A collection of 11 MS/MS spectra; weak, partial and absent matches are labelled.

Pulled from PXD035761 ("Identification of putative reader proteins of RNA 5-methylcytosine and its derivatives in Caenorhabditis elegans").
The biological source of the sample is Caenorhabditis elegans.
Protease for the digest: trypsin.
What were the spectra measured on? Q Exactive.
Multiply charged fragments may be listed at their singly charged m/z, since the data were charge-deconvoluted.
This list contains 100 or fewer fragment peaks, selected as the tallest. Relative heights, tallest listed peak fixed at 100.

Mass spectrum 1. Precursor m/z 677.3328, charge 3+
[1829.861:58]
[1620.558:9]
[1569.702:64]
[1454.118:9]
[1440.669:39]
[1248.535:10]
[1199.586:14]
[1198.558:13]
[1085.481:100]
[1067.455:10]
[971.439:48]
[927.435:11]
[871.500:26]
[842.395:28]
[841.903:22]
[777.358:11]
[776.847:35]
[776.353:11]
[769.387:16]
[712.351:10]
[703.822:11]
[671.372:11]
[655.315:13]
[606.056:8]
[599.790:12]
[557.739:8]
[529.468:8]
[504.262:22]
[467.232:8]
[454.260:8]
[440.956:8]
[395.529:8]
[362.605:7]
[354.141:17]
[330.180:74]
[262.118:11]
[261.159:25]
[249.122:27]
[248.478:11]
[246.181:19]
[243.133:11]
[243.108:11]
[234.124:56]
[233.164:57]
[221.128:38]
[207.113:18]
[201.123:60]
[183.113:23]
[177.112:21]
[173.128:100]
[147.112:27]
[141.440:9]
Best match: VTFLENQLNSDAH[Carbamidomethyl]EEVK
Confidence in the match: fair, 70%
Close rivals: nothing close
Fragment ions: 147.11 -> y1 | 246.18 -> y2 | 504.26 -> y4 | 769.39 -> y6 | 971.44 -> y8 | 1085.48 -> y9 | 1198.56 -> y10 | 599.79 -> y10^2 | 1440.67 -> y12 | 1569.70 -> y13 | 841.90 -> y14^2 | 1829.86 -> y15 | 201.12 -> b2 | 776.35 -> y13-H2O^2 | 776.85 -> y13-NH3^2 | 183.11 -> b2-H2O | 330.18 -> b3-H2O | 173.13 -> a2 | 221.13 -> int(TF-CO) | 233.16 -> int(FL-CO) | 243.11 -> int(NQ) | 243.13 -> int(LE) | 249.12 -> int(TF) | 261.16 -> int(FL)

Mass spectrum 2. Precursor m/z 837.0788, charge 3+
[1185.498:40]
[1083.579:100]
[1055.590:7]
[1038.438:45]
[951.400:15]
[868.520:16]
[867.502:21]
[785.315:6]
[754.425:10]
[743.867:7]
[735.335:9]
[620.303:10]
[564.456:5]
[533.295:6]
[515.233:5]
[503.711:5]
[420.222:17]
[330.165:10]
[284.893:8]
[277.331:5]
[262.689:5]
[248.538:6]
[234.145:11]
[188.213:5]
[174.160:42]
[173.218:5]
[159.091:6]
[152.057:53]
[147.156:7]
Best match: AQIRN[Deamidated]GLISEIQFSSEDAEWSK
Confidence in the match: fair, 80%
Close rivals: AQ[Deamidated]IRNGLISEIQFSSEDAEWSK - speculative, 10%
Fragment ions, taking the likeliest candidate: 234.15 -> y2 | 420.22 -> y3 | 620.30 -> y5 | 735.34 -> y6 | 951.40 -> y8 | 1038.44 -> y9 | 1185.50 -> y10 | 754.43 -> b7 | 867.50 -> b8 | 1083.58 -> b10 | 533.30 -> b10-H2O^2 | 1055.59 -> a10 | 330.17 -> int(ISE) | 159.09 -> W immonium

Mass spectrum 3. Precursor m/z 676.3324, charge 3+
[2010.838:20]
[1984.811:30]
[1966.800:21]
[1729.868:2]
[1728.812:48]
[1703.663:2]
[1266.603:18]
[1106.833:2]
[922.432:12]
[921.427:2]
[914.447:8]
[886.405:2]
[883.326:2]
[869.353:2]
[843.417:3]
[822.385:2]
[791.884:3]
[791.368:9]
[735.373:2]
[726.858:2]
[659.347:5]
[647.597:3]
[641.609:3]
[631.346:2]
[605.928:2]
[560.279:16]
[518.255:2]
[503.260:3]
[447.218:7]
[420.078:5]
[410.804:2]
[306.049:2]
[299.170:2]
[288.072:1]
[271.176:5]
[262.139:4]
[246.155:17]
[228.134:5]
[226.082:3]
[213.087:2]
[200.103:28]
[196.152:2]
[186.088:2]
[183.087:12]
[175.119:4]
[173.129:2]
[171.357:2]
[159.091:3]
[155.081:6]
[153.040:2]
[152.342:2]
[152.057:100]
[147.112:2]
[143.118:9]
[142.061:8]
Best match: GAAVFESVH[Carbamidomethyl]GTAPDIAGQDK
Confidence in the match: fair, 70%
Close rivals: nothing close
Fragment ions: 147.11 -> y1 | 262.14 -> y2 | 447.22 -> y4 | 518.26 -> y5 | 843.42 -> y8 | 914.45 -> y9 | 1266.60 -> y12 | 726.86 -> y14^2 | 791.37 -> y15^2 | 1728.81 -> y16 | 200.10 -> b3 | 299.17 -> b4 | 271.18 -> a4

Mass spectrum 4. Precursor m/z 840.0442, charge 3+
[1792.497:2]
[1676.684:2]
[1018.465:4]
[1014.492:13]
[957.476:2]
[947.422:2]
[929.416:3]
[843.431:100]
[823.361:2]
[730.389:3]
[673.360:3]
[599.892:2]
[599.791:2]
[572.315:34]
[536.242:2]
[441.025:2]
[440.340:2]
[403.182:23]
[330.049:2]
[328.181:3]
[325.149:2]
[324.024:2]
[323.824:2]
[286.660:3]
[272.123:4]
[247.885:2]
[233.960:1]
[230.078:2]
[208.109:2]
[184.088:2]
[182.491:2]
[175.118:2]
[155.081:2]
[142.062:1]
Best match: GPP[Oxidation]GPGGPQGEAGEDGGAGNP[Oxidation]GTP[Oxidation]GQVR
Confidence in the match: speculative, 35%
Close rivals: nothing close
Fragment ions: 175.12 -> y1 | 572.32 -> y5 | 286.66 -> y5^2 | 673.36 -> y6 | 730.39 -> y7 | 843.43 -> y8 | 957.48 -> y9 | 1014.49 -> y10 | 155.08 -> b2 | 325.15 -> b4 | 536.24 -> b7 | 947.42 -> b11 | 1018.47 -> b12 | 328.18 -> y6-H2O^2 | 929.42 -> b11-H2O | 230.08 -> int(DGG) | 272.12 -> int(P[Oxidation]GT)

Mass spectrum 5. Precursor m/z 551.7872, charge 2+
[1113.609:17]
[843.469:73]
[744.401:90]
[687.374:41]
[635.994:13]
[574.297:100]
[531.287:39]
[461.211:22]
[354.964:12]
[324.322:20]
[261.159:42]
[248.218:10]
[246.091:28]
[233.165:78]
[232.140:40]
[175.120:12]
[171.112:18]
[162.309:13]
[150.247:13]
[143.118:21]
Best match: VAMNILNN[Deamidated]GR
Confidence in the match: firm, 98%
Close rivals: nothing close
Modified residues: deamidation on N8; Bonds covered: 6 of 9; Residues the ladder does not order: V1-A2, M3-N4, N7-N8
Fragment ions: 175.12 -> y1 | 232.14 -> y2 | 461.21 -> y4 | 574.30 -> y5 | 687.37 -> y6 | 171.11 -> b2 | 143.12 -> a2

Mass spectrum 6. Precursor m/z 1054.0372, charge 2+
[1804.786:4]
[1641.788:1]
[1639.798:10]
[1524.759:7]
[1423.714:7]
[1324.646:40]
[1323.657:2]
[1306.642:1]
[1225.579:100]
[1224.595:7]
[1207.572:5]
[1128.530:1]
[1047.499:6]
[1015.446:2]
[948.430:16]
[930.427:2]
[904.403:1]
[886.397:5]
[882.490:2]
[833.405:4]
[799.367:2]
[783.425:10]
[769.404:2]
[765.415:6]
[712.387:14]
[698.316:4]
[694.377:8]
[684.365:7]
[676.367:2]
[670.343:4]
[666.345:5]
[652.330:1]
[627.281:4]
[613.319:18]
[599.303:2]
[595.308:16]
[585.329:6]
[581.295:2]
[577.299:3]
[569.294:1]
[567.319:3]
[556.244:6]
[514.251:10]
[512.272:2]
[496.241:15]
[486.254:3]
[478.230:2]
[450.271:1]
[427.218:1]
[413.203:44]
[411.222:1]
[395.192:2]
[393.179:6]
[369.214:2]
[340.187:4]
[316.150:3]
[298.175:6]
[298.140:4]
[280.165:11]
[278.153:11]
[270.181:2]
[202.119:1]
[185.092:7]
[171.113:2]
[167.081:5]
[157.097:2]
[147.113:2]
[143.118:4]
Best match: AVPSLDTVVPLESTAAYN[Deamidated]MK
Confidence in the match: firm, 99%
Close rivals: nothing close
Modified residues: deamidation on N18; Bonds covered: 16 of 19; Residues the ladder does not order: A1-V2, P3-L5
Fragment ions: 147.11 -> y1 | 278.15 -> y2 | 393.18 -> y3 | 556.24 -> y4 | 627.28 -> y5 | 698.32 -> y6 | 799.37 -> y7 | 886.40 -> y8 | 1015.45 -> y9 | 1128.53 -> y10 | 1225.58 -> y11 | 1324.65 -> y12 | 1423.71 -> y13 | 1524.76 -> y14 | 1639.80 -> y15 | 171.11 -> b2 | 783.43 -> b8 | 882.49 -> b9 | 1207.57 -> y11-H2O | 1306.64 -> y12-H2O | 450.27 -> b5-H2O | 666.35 -> b7-H2O | 765.42 -> b8-H2O | 143.12 -> a2 | 157.10 -> int(PS-CO) | 167.08 -> int(PS-H2O) | 185.09 -> int(PS) | 280.17 -> int(PSL-H2O) | 298.14 -> int(SLD-H2O) | 298.18 -> int(PSL) | 316.15 -> int(SLD) | 340.19 -> int(PLE) | 413.20 -> int(PSLD) | 427.22 -> int(PLES) | 514.25 -> int(PSLDT) | 599.30 -> int(PLESTA) | 613.32 -> int(PSLDTV)

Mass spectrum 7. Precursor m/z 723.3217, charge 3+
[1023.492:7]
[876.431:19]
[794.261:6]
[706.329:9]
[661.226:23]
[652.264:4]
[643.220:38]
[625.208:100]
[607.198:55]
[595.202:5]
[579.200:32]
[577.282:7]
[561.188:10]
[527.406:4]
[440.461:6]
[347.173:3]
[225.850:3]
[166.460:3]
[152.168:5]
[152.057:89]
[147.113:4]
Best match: SGYFQC[Carbamidomethyl]AVC[Carbamidomethyl]AFGIESEVDK as its M+1 isotope
Confidence in the match: good, 90%
Close rivals: nothing close
Modified residues: carbamidomethylation on C6 and carbamidomethylation on C9; Bonds covered: 5 of 18; Residues the ladder does not order: S1-A10, G12-I13, S15-D18
Fragment ions: 147.11 -> y1 | 577.28 -> y5 | 706.33 -> y6 | 876.43 -> y8 | 1023.49 -> y9

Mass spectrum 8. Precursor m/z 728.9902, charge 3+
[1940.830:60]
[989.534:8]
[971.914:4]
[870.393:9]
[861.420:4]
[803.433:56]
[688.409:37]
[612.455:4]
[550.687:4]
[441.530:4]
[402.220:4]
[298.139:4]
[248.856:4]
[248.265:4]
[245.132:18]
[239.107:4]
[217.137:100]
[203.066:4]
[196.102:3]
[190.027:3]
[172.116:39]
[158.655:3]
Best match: MLSDSSSEDEDSVN[Deamidated]GGTLGRK
Confidence in the match: tentative, 60%
Close rivals: nothing close
Fragment ions: 688.41 -> y7 | 803.43 -> y8 | 402.22 -> y8^2 | 989.53 -> y10 | 1940.83 -> y19 | 245.13 -> b2 | 217.14 -> a2 | 203.07 -> int(SD)

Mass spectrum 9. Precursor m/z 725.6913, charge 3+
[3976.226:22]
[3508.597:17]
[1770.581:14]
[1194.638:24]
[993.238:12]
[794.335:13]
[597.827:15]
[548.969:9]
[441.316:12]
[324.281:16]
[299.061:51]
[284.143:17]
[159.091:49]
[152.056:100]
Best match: HDENQLGWPFIYELADVK as its M+1 isotope
Confidence in the match: tentative, 60%
Close rivals: nothing close
Fragment ions: 1194.64 -> y10 | 597.83 -> y10^2 | 794.34 -> b7 | 159.09 -> W immonium

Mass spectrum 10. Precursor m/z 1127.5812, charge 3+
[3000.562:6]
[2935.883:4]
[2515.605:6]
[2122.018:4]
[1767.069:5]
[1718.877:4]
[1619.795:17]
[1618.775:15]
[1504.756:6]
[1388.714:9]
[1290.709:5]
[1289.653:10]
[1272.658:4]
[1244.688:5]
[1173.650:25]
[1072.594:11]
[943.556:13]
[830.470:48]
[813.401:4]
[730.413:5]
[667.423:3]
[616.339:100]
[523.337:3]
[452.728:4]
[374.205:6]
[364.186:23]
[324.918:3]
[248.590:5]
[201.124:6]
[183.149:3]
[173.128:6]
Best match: SIYLGASDGKPSLPIYVDN[Deamidated]GSATEITLPTGSVR as its M+1 isotope
Confidence in the match: good, 90%
Close rivals: nothing close
Modified residues: deamidation on N19; Bonds covered: 11 of 32; Residues the ladder does not order: S1-I2, L4-L13, P14-V17, D18-N19, G20-S21, T26-L27, P28-R33
Fragment ions: 616.34 -> y6 | 830.47 -> y8 | 943.56 -> y9 | 1072.59 -> y10 | 1173.65 -> y11 | 1244.69 -> y12 | 1388.71 -> y14 | 1618.78 -> y16 | 201.12 -> b2 | 364.19 -> b3 | 1289.65 -> b13 | 1272.66 -> b13-NH3 | 173.13 -> a2 | 374.21 -> int(PIY)

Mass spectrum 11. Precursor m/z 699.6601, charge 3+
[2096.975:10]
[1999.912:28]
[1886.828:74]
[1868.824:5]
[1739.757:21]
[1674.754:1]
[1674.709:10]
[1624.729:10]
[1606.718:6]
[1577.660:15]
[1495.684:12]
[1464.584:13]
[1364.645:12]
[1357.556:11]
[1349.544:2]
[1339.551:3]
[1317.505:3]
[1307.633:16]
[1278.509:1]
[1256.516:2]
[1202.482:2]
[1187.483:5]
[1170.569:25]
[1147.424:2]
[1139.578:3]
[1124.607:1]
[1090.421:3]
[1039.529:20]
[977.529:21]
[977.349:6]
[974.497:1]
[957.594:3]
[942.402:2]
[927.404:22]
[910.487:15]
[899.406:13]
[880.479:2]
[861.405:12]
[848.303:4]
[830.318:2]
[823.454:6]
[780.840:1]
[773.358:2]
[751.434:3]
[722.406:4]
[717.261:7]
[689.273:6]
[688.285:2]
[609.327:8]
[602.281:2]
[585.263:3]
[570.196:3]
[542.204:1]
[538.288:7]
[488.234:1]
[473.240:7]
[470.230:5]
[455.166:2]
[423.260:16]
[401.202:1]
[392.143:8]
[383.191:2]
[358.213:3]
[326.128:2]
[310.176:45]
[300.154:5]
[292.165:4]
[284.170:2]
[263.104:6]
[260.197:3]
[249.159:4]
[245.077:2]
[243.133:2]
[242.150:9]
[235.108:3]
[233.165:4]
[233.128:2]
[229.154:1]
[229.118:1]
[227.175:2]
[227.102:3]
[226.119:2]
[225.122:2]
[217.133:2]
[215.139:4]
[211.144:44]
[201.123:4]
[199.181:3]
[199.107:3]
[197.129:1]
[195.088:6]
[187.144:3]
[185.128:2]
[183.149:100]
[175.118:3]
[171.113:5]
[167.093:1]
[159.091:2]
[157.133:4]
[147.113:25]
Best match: PLFDEMGHMESTLADIYK
Confidence in the match: firm, 99%
Close rivals: nothing close
Modified residues: none; Bonds covered: 17 of 17; Residues the ladder does not order: none
Fragment ions: 147.11 -> y1 | 310.18 -> y2 | 423.26 -> y3 | 538.29 -> y4 | 609.33 -> y5 | 722.41 -> y6 | 823.45 -> y7 | 910.49 -> y8 | 1039.53 -> y9 | 1170.57 -> y10 | 1307.63 -> y11 | 1364.65 -> y12 | 1495.68 -> y13 | 1624.73 -> y14 | 1739.76 -> y15 | 1886.83 -> y16 | 1999.91 -> y17 | 211.14 -> b2 | 358.21 -> b3 | 473.24 -> b4 | 602.28 -> b5 | 927.40 -> b8 | 1187.48 -> b10 | 688.29 -> b12^2 | 1674.71 -> b15 | 292.17 -> y2-H2O | 1606.72 -> y14-H2O | 1868.82 -> y16-H2O | 1256.52 -> b11-H2O | 1357.56 -> b12-H2O | 183.15 -> a2 | 899.41 -> a8 | 2096.98 -> precursor | 157.13 -> int(LA-CO) | 167.09 -> int(GH-CO) | 185.13 -> int(LA) | 187.14 -> int(TL-CO) | 195.09 -> int(GH) | 197.13 -> int(TL-H2O) | 201.12 -> int(DI-CO) | 215.14 -> int(TL) | 229.12 -> int(DI) | 235.11 -> int(FD-CO) | 245.08 -> int(DE) | 263.10 -> int(FD) | 300.15 -> int(LAD) | 326.13 -> int(MGH) | 392.14 -> int(FDE) | 401.20 -> int(TLAD)